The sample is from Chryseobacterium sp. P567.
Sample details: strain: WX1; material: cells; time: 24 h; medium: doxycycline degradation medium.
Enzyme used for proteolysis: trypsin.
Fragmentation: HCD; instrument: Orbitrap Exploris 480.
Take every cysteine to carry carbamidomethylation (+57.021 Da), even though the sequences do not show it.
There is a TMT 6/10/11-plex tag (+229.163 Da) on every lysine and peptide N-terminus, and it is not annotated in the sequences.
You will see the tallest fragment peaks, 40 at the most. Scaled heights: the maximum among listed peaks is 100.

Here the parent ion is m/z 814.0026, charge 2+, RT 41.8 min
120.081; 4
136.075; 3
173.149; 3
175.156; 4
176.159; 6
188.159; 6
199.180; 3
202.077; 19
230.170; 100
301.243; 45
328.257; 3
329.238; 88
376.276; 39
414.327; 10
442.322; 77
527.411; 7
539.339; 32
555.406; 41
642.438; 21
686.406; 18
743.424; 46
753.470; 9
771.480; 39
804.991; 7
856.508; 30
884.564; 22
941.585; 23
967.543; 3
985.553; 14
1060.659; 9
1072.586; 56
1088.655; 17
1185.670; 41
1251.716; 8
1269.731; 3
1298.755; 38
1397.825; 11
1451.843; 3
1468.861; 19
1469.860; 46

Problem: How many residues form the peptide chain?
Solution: 10 residues in total.

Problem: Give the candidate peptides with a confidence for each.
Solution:
- VIISELGFYK (very likely, 90%)

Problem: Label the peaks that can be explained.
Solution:
  376.276 y1
  539.339 y2
  686.406 y3
  743.424 y4
  856.508 y5
  985.553 y6
  1072.586 y7
  1185.670 y8
  1298.755 y9
  329.238 b1
  442.322 b2
  555.406 b3
  642.438 b4
  771.480 b5
  884.564 b6
  941.585 b7
  1088.655 b8
  1251.716 b9
  967.543 y6-H2O
  753.470 b5-H2O
  301.243 a1
  414.327 a2
  527.411 a3
  1060.659 a8
  804.991 p-H2O++
  120.081 immonium F
  136.075 immonium Y
  230.170 whole tag

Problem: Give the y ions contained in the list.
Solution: y1, y2, y3, y4, y5, y6, y7, y8 and y9.

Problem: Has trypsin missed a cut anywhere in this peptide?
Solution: Zero missed sites.

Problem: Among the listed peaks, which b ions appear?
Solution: b1, b2, b3, b4, b5, b6, b7, b8 and b9.

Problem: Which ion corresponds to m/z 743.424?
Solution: Assignment for m/z 743.424: y4, i.e. the last 4 residues (GFYK), charge 1+.